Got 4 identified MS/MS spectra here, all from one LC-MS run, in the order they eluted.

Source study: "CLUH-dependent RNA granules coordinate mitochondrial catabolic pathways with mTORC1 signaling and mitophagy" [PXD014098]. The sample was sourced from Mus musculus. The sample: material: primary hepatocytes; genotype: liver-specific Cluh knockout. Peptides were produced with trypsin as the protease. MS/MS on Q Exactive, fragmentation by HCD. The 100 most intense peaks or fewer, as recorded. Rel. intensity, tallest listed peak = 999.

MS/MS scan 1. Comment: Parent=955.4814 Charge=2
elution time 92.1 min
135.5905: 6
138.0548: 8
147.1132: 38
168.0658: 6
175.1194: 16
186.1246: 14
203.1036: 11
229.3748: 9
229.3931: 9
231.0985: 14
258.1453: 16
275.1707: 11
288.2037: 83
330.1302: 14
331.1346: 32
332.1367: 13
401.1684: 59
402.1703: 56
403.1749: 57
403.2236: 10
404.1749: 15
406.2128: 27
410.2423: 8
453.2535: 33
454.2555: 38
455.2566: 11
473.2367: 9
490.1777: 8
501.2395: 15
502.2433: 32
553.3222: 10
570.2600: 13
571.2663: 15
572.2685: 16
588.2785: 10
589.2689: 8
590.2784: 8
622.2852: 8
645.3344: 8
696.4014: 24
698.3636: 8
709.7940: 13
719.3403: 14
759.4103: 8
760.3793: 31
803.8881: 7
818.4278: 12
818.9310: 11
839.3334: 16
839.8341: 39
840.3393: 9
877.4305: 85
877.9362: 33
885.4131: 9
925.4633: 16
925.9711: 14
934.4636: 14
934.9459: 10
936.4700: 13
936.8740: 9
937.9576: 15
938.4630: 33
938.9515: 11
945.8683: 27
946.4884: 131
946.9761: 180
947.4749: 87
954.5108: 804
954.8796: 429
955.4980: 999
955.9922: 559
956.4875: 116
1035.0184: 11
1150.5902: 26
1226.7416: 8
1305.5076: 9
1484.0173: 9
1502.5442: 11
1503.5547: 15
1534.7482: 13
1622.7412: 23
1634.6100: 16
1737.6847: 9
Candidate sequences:
* RNFQVDVYEAREDIR	firm
Peak assignments:
175.1194 → y1+
288.2037 → y2+
403.2236 → y3+
759.4103 → y6+
1150.5902 → y9+
877.4305 → y14++
760.3793 → b6+
1622.7412 → b13+
946.4884 → precursor-H2O++
946.9761 → precursor-NH3++
877.9362 → y14++ 13C
947.4749 → precursor-NH3++ 13C

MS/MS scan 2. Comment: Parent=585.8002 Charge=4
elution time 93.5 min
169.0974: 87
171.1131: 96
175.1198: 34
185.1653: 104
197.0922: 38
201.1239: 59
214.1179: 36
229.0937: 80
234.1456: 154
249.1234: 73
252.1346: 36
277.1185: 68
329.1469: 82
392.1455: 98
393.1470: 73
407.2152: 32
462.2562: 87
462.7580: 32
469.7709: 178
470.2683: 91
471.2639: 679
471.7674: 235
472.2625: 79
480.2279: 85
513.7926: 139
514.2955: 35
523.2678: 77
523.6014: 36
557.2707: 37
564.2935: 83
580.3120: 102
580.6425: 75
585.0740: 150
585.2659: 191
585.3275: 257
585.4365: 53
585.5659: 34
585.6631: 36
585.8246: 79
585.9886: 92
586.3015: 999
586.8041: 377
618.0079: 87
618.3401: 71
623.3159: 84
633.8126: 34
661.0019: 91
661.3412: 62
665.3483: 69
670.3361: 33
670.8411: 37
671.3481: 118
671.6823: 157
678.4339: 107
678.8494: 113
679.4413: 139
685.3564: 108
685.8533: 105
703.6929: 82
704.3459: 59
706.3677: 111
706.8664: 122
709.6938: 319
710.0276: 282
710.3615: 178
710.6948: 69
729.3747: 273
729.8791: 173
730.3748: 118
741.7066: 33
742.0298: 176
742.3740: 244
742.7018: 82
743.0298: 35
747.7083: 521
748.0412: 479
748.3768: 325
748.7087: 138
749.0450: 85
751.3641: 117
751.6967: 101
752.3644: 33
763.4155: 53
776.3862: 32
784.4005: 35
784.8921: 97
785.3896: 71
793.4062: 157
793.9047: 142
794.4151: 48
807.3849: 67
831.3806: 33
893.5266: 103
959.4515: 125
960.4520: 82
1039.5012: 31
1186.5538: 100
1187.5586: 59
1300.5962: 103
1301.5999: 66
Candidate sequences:
* VNDC(+57.02)ILRVNEADVRDVTHSK	firm
Peak assignments:
234.1456 → y2+
471.2639 → y8++
564.2935 → y10++
580.3120 → y15+++
618.0079 → y16+++
671.3481 → y17+++
709.6938 → y18+++
747.7083 → y19+++
214.1179 → b2+
329.1469 → b3+
462.2562 → y8-H2O++
197.0922 → b2-NH3+
633.8126 → b11-H2O++
462.7580 → y8-H2O++ 13C
471.7674 → y8++ 13C
580.6425 → y15+++ 13C
618.3401 → y16+++ 13C
671.6823 → y17+++ 13C
710.0276 → y18+++ 13C
710.3615 → y18+++ 13C2
710.6948 → y18+++ 13C3
748.0412 → y19+++ 13C
748.3768 → y19+++ 13C2
748.7087 → y19+++ 13C3

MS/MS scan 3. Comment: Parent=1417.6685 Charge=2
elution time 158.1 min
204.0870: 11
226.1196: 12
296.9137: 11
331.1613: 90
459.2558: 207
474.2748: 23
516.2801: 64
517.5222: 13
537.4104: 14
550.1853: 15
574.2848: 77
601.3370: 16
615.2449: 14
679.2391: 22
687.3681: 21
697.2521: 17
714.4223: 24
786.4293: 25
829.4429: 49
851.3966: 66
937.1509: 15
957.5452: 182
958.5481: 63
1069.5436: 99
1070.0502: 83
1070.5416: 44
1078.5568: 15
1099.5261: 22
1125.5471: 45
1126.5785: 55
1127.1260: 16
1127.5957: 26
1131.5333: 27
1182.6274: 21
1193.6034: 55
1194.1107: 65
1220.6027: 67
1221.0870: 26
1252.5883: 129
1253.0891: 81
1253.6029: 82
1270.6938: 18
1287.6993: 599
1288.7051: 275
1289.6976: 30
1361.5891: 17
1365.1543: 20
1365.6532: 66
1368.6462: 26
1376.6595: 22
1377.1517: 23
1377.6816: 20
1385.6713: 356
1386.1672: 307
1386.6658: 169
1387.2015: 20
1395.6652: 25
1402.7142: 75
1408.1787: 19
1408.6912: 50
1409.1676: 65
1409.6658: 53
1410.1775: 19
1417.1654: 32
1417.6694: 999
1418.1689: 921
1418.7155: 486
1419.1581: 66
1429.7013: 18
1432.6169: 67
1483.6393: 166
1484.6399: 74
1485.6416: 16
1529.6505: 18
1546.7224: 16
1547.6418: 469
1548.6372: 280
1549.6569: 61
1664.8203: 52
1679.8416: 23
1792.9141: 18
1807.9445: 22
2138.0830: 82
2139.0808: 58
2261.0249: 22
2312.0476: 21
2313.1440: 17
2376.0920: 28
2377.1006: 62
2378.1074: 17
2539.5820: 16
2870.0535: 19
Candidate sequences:
* GEM(+15.99)DTFPTFKFDDPKFEVIDKPQS	firm
Peak assignments:
331.1613 → y3+
459.2558 → y4+
574.2848 → y5+
687.3681 → y6+
786.4293 → y7+
1287.6993 → y11+
1402.7142 → y12+
1664.8203 → y14+
1792.9141 → y15+
2138.0830 → y18+
1069.5436 → y18++
1193.6034 → y20++
550.1853 → b5+
697.2521 → b6+
1432.6169 → b12+
1547.6418 → b13+
2261.0249 → b19+
2376.0920 → b20+
1252.5883 → b21++
1365.1543 → b23++
679.2391 → b6-H2O+
1483.6393 → b13-CH4SO+
1385.6713 → precursor-CH4SO++
1409.1676 → precursor-NH3++
1417.6694 → precursor++
226.1196 → int. PQ
474.2748 → int. PTFK
601.3370 → int. PKFEV
714.4223 → int. PKFEVI
1070.0502 → y18++ 13C
1194.1107 → y20++ 13C
1253.0891 → b21++ 13C
1288.7051 → y11+ 13C
1289.6976 → y11+ 13C2
1386.1672 → precursor-CH4SO++ 13C
1386.6658 → precursor-CH4SO++ 13C2
1409.6658 → precursor-NH3++ 13C
1410.1775 → precursor-NH3++ 13C2
1418.1689 → precursor++ 13C
1484.6399 → b13-CH4SO+ 13C
1485.6416 → b13-CH4SO+ 13C2
1548.6372 → b13+ 13C
2139.0808 → y18+ 13C
2377.1006 → b20+ 13C
2378.1074 → b20+ 13C2

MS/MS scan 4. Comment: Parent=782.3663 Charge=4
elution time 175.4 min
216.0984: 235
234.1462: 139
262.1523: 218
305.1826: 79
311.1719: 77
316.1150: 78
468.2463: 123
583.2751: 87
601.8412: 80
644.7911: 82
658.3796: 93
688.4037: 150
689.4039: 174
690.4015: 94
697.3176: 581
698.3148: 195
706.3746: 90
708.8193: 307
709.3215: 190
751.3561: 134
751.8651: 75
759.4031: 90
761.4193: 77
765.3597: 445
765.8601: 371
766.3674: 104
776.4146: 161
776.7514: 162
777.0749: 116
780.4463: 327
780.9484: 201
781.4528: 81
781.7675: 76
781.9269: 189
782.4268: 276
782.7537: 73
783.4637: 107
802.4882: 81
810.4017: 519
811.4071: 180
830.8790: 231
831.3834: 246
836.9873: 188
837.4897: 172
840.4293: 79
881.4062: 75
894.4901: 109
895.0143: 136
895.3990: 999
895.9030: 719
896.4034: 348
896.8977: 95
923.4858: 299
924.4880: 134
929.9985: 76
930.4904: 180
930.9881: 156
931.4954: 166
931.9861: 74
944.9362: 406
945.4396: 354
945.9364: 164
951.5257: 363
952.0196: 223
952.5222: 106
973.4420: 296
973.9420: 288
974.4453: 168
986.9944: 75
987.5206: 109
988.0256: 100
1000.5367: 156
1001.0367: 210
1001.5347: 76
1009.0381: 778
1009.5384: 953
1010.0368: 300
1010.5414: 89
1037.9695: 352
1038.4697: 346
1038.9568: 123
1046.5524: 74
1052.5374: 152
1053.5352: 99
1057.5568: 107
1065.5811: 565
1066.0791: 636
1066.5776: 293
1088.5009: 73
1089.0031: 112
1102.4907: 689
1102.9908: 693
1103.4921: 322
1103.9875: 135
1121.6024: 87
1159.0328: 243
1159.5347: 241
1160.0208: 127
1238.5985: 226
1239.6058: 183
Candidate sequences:
* WREENSRNSEQIMEVGEELINDYASK	firm
Peak assignments:
234.1462 → y2+
305.1826 → y3+
468.2463 → y4+
583.2751 → y5+
697.3176 → y6+
810.4017 → y7+
923.4858 → y8+
1052.5374 → y9+
1238.5985 → y11+
644.7911 → b10++
708.8193 → b11++
765.3597 → b12++
830.8790 → b13++
895.3990 → b14++
944.9362 → b15++
973.4420 → b16++
1037.9695 → b17++
1102.4907 → b18++
1159.0328 → b19++
316.1150 → int. GEE
698.3148 → y6+ 13C
709.3215 → b11++ 13C
765.8601 → b12++ 13C
766.3674 → b12++ 13C2
811.4071 → y7+ 13C
831.3834 → b13++ 13C
895.9030 → b14++ 13C
896.4034 → b14++ 13C2
896.8977 → b14++ 13C3
924.4880 → y8+ 13C
945.4396 → b15++ 13C
945.9364 → b15++ 13C2
973.9420 → b16++ 13C
974.4453 → b16++ 13C2
1038.4697 → b17++ 13C
1053.5352 → y9+ 13C
1102.9908 → b18++ 13C
1103.4921 → b18++ 13C2
1103.9875 → b18++ 13C3
1159.5347 → b19++ 13C
1239.6058 → y11+ 13C